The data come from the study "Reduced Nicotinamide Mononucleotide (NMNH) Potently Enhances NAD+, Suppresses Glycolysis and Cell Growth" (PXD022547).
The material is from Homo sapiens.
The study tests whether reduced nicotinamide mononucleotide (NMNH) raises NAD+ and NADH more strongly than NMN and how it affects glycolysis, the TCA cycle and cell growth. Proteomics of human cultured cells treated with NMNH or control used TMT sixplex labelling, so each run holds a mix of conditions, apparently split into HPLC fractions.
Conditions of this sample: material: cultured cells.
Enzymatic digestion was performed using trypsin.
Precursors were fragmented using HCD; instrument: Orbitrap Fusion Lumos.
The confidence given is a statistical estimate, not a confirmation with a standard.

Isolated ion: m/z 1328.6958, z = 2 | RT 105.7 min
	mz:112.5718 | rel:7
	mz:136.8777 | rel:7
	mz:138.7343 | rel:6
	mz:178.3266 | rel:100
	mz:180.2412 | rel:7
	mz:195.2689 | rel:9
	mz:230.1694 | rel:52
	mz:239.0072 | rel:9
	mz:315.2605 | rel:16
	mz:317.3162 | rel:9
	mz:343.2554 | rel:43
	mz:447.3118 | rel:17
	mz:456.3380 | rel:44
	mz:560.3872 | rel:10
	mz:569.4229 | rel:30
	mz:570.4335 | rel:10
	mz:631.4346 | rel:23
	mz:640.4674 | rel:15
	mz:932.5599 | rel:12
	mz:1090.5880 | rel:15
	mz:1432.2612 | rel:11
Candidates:
1. [TMT6plex]-LLLAGYDDFNC[Carbamidomethyl]NVWDALK[TMT6plex]A [very likely]
Modified residues: a TMT 6/10/11-plex tag on the N-terminus, carbamidomethylation on C11 and a TMT 6/10/11-plex tag on K18
Explained intensity: 58%
Bonds covered: 8 of 18
Source protein: Guanine nucleotide-binding protein G(I)/G(S)/G(T) subunit beta-1 (GNB1, P62873)
Position in protein: 284-302
Taxon: Homo sapiens
Observed mass: 2655.377 Da
Matched peaks:
	mz:112.5718 | rel:7 | ion:?
	mz:136.8777 | rel:7 | ion:?
	mz:138.7343 | rel:6 | ion:?
	mz:178.3266 | rel:100 | ion:?
	mz:180.2412 | rel:7 | ion:?
	mz:195.2689 | rel:9 | ion:?
	mz:230.1694 | rel:52 | ion:whole tag
	mz:239.0072 | rel:9 | ion:?
	mz:315.2605 | rel:16 | ion:a_1
	mz:317.3162 | rel:9 | ion:?
	mz:343.2554 | rel:43 | ion:b_1
	mz:447.3118 | rel:17 | ion:y_2
	mz:456.3380 | rel:44 | ion:b_2
	mz:560.3872 | rel:10 | ion:y_3
	mz:569.4229 | rel:30 | ion:b_3
	mz:570.4335 | rel:10 | ion:?
	mz:631.4346 | rel:23 | ion:y_4
	mz:640.4674 | rel:15 | ion:b_4
	mz:932.5599 | rel:12 | ion:?
	mz:1090.5880 | rel:15 | ion:b_8
	mz:1432.2612 | rel:11 | ion:?